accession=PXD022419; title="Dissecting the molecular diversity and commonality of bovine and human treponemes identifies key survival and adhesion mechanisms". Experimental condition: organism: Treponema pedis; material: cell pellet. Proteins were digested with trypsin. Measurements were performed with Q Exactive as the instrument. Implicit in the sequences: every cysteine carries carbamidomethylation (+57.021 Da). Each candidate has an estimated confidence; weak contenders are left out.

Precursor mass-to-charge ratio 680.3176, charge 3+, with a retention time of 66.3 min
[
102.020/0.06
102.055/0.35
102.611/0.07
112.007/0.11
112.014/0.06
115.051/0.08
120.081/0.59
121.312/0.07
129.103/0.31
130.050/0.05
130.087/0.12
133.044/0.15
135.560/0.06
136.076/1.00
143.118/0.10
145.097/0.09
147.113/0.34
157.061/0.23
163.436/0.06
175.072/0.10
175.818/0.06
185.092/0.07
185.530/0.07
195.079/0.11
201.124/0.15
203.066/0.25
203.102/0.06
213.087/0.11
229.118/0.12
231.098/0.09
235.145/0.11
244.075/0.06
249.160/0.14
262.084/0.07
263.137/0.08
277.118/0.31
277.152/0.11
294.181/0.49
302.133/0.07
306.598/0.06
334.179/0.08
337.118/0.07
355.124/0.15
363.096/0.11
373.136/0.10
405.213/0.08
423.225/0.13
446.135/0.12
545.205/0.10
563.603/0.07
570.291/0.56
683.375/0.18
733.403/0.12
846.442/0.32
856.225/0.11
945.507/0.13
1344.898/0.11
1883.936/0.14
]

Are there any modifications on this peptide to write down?
No modifications to list.

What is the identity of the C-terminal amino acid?
Lysine, written K.

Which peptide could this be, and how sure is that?
SDCTVETETAVYIFEFK, almost certain

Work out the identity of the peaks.
E immonium (102.055), F immonium (120.081), y1-H2O (129.103), y1-NH3 (130.087), C(cam) immonium (133.044), Y immonium (136.076), y1 (147.113), a2 (175.072), internal TV (201.124), b2 (203.066), internal ET-CO (203.102), internal ET-H2O (213.087), internal VE (229.118), internal ET (231.098), internal VY-CO (235.145), internal CT-H2O (244.075), internal CT (262.084), internal VY (263.137), internal FE (277.118), y2-NH3 (277.152), y2 (294.181), internal ETA (302.133), b3 (363.096), y3-H2O (405.213), y3 (423.225), b4-H2O (446.135), b5-H2O (545.205), y4 (570.291), y5 (683.375), y6 (846.442), y7 (945.507)

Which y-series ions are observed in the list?
y1, y2, y3, y4, y5, y6 and y7.

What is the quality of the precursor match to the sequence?
From the calculated m/z, 680.3153, an error of +3.4 ppm follows.